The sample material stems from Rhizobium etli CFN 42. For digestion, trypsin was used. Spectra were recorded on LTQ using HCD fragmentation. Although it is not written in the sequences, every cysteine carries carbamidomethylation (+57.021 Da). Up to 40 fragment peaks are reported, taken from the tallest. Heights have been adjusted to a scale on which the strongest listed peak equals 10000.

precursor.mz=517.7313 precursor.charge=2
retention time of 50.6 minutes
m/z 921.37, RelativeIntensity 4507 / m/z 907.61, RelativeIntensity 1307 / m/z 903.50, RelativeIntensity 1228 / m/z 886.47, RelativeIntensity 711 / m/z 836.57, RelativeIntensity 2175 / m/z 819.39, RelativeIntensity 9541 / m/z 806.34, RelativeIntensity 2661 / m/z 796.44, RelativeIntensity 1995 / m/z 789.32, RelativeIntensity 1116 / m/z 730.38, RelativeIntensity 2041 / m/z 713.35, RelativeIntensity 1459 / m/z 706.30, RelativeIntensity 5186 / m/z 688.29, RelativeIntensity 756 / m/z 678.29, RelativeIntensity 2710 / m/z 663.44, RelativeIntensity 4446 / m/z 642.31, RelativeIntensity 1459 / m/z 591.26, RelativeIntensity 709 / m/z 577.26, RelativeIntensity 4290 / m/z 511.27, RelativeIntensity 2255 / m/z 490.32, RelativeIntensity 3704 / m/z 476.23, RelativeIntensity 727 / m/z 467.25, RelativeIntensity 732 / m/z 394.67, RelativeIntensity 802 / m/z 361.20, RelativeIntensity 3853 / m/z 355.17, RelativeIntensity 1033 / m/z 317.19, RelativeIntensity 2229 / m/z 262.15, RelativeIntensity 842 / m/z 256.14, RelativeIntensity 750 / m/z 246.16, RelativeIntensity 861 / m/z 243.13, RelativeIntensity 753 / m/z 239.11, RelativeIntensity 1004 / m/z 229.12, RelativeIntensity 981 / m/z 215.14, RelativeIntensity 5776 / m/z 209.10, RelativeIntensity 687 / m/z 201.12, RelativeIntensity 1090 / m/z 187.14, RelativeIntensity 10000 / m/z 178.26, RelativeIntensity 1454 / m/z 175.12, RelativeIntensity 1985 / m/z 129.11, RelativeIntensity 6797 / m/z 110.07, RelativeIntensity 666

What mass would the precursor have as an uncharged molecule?
The calculation (m/z − 1.00728) × 2 returns 1033.448 Da.

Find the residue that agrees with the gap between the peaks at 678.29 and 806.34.
Observed 128.05, residue mass 128.06, matched to glutamine (Q).

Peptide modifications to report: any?
No, there is none to report.

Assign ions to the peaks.
y1 175.12
y2 361.20
y3 476.23
y4 591.26
y5 678.29
y6 806.34
y7 921.37
b2 229.12
y6-NH3 789.32
y6-H2O^2+ 394.67
a2 201.12

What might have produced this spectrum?
IDQSDDWR - 0.99

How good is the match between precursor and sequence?
The theoretical m/z is 517.7305, which gives an error of +1.5 ppm.